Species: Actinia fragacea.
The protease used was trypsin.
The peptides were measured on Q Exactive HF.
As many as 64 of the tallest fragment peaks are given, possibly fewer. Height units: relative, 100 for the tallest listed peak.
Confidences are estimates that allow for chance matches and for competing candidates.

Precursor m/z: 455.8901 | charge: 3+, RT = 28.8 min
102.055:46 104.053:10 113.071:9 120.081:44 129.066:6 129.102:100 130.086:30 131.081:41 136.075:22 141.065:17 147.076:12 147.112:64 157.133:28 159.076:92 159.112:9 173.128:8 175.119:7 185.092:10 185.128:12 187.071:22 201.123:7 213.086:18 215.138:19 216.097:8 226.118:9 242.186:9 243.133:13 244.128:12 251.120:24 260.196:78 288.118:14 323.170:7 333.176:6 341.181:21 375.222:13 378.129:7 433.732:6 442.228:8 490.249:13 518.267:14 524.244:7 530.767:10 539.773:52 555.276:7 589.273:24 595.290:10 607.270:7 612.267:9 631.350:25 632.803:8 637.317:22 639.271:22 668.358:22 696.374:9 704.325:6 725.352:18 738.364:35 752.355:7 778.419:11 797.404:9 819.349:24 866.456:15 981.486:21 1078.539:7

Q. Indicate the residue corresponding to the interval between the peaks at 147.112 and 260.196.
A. The gap comes to 113.084. The residue that fits is leucine or isoleucine (L/I), residue mass 113.084.

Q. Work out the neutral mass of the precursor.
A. 1364.648 Da = 3 × (m/z − 1.00728).

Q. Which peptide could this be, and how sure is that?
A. {"TGEPDKTFDDLK": "99%"}

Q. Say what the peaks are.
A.
m/z 147.112: y1
m/z 260.196: y2
m/z 375.222: y3
m/z 490.249: y4
m/z 637.317: y5
m/z 738.364: y6
m/z 866.456: y7
m/z 433.732: y7 2+
m/z 981.486: y8
m/z 1078.539: y9
m/z 539.773: y9 2+
m/z 632.803: y11 2+
m/z 159.076: b2
m/z 288.118: b3
m/z 129.102: y1-H2O
m/z 130.086: y1-NH3
m/z 242.186: y2-H2O
m/z 530.767: y9-H2O 2+
m/z 595.290: y10-H2O 2+
m/z 141.065: b2-H2O
m/z 131.081: a2
m/z 185.092: internal PD-CO
m/z 187.071: internal GE
m/z 213.086: internal PD
m/z 244.128: internal DK
m/z 341.181: internal PDK
m/z 378.129: internal FDD
m/z 442.228: internal PDKT
m/z 704.325: internal PDKTFD
m/z 102.055: immonium E
m/z 120.081: immonium F

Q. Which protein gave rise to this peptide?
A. Actin-depolymerizing factor 3-like (LOC116290673, A0A6P8HLX2, Actinia tenebrosa), residues 44 to 55.

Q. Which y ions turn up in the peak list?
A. y1, y2, y3, y4, y5, y6, y7, y8, y9 and y11.

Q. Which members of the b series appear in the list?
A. b2 and b3.

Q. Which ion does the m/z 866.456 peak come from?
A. The signal at m/z 866.456 corresponds to y7, namely the last 7 residues (KTFDDLK), charge 1+.